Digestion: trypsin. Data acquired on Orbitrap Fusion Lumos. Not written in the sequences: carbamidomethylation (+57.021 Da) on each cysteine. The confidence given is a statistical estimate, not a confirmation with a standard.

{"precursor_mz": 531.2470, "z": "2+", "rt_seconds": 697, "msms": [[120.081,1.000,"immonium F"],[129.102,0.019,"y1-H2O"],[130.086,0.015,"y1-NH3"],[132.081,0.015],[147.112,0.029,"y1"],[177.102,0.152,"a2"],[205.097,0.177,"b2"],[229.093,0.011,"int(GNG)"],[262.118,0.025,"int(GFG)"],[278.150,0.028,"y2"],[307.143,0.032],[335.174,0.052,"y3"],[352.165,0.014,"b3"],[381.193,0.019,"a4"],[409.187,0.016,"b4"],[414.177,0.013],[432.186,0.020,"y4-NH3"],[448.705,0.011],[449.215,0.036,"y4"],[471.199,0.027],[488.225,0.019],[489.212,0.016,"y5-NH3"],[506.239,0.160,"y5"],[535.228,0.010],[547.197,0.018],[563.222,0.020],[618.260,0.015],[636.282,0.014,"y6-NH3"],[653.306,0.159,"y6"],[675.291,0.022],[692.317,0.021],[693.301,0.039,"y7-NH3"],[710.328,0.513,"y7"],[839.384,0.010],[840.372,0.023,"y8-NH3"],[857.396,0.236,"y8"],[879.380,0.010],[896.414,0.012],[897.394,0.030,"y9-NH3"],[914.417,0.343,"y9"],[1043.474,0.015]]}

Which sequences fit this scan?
{"FGFGFGNGMK": "99%"}